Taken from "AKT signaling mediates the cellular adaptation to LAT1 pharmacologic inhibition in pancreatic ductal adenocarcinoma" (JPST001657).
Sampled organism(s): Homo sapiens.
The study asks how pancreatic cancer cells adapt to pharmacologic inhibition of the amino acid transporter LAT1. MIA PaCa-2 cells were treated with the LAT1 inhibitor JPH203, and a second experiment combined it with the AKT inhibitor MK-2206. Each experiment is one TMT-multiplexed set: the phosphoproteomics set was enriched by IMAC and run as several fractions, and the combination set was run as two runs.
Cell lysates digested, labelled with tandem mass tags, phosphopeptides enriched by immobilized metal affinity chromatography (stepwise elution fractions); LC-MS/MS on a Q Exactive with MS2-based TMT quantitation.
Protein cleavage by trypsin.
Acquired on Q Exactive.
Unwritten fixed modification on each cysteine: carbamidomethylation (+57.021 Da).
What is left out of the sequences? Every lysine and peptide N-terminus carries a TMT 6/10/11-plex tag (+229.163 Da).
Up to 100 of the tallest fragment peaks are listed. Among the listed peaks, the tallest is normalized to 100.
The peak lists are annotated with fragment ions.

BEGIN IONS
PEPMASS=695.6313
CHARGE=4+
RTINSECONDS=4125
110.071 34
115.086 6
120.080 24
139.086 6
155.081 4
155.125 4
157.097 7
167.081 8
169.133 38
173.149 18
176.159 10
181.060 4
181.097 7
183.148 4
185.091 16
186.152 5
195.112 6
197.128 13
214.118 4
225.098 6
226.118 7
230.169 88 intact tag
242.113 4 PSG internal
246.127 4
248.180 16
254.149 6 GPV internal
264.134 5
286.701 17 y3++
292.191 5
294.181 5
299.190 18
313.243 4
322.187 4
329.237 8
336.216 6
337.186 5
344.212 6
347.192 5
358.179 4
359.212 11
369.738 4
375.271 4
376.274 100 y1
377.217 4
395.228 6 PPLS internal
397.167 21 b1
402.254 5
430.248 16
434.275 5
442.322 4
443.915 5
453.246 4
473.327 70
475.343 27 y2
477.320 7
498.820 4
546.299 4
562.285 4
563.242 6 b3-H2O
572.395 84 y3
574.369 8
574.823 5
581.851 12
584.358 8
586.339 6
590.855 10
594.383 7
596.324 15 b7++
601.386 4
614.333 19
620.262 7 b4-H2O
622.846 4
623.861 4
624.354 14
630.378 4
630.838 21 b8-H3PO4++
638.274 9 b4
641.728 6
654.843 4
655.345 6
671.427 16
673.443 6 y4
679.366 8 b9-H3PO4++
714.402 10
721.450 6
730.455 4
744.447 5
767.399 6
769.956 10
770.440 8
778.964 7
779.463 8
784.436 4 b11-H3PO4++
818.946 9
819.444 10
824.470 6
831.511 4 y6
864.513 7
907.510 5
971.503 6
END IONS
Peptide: S(ph)PSGPVKS(ph)PPLSPVGTTPVK
Estimated probability: 85%
Next best: S(ph)PS(ph)GPVKSPPLSPVGTTPVK, 10%
The doubt is over which residue is modified.
Mods: phosphorylation on S1 and phosphorylation on S8; Precursor mass error: +0.7 ppm; Share of listed intensity explained: 37%; Species: Homo sapiens; Measured neutral mass: 2778.496 Da; Order not shown by the fragments: P2-G4, P5-K7, S8-V14, G15-T16